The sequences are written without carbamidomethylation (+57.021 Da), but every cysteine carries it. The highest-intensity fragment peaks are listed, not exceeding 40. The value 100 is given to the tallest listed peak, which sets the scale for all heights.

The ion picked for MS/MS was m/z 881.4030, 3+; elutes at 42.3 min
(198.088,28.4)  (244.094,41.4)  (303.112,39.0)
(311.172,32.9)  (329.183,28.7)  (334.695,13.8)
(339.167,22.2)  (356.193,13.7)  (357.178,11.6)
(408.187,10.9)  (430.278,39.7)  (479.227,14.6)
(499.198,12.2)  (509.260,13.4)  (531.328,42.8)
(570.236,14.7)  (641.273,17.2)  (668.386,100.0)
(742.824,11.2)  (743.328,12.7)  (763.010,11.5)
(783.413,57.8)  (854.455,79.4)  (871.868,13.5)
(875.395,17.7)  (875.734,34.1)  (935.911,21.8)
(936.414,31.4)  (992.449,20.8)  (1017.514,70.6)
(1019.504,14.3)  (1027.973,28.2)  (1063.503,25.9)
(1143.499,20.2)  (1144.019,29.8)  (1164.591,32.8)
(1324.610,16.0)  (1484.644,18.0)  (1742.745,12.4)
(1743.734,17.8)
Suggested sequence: EGGLCAALKEECCFYADHTGVVR (prob. 99%)
Molecular formula: C111H172N32O37S3; Calculated monoisotopic mass: 2641.1723 Da; Bonds covered: 16 of 22; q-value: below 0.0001; Observed mass: 2641.187 Da; Stretches of unproven order: E1-G3, G20-R23
Annotated peaks: 430.278 = y4; 531.328 = y5; 668.386 = y6; 334.695 = y6^2+; 783.413 = y7; 854.455 = y8; 1017.514 = y9; 509.260 = y9^2+; 1164.591 = y10; 1324.610 = y11; 1484.644 = y12; 742.824 = y12^2+; 1742.745 = y14; 871.868 = y14^2+; 935.911 = y15^2+; 992.449 = y16^2+; 1027.973 = y17^2+; 1063.503 = y18^2+; 1143.499 = y19^2+; 244.094 = b3; 357.178 = b4; 339.167 = b4-H2O; 499.198 = b5-H2O; 570.236 = b6-H2O; 641.273 = b7-H2O; 329.183 = a4; 875.395 = parent-H2O^3+; 875.734 = parent-NH3^3+; 303.112 = int(CAA); 743.328 = y12^2+ M+1; 936.414 = y15^2+ M+1; 1743.734 = y14 M+1

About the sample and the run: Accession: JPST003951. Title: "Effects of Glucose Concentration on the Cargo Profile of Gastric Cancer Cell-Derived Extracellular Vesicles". The sample derives from Mus musculus. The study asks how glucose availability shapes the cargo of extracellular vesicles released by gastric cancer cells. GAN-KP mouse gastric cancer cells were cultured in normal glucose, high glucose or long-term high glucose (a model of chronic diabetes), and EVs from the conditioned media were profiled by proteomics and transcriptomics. Sample details: strain: GAN-KP gastric cancer cells; material: extracellular vesicles from conditioned medium. The protein sample was treated with trypsin for digestion. The instrument used was Q Exactive.